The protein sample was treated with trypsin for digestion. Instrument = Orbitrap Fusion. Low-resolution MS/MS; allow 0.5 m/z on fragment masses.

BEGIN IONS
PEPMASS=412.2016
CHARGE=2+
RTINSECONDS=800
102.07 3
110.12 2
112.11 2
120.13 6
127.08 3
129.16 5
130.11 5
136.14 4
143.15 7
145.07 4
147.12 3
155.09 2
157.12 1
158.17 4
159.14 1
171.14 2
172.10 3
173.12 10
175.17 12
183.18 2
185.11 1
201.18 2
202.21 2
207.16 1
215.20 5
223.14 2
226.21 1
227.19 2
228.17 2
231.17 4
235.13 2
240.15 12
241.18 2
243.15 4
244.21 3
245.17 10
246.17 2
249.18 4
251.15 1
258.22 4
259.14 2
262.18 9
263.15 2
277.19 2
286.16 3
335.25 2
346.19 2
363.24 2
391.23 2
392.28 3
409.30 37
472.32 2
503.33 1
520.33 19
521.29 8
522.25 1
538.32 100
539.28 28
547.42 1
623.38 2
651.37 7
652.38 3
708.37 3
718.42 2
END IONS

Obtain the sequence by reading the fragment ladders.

The precursor at m/z 412.2016, charge 2+, has a neutral mass of 822.389 Da.

y series, reading in from the C-terminus, initial value water plus a proton (19.018):
y1 175.17: +156.15 = R
y2 262.18: +87.01 = S
y3 409.30: +147.12 = F
y4 538.32: +129.02 = E
y5 651.37: +113.05 = L/I
y6 708.37: +57.00 = G
From the last y ion to the whole peptide (MH+): 115.03 = D

For the b series, read from the N-terminus and start from a proton (1.007):
b2 173.12: +172.11 = maybe A + T, or D + G; order not shown
b3 286.16: +113.04 = L/I

The matched sequence, DGIEFSR, has a theoretical mass of 822.387 Da. These steps cannot tell L from I.

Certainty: 99%
Assigned peaks: imm(F) at 120.13 | a(2) at 145.07 | y(1)-17 at 158.17 | b(2) at 173.12 | y(1) at 175.17 | y(2)-17 at 245.17 | a(3) at 258.22 | y(2) at 262.18 | b(3) at 286.16 | y(3)-18 at 391.23 | y(3)-17 at 392.28 | y(3) at 409.30 | y(4)-18 at 520.33 | y(4) at 538.32 | y(4) 13C at 539.28 | y(5) at 651.37 | y(5) 13C at 652.38 | y(6) at 708.37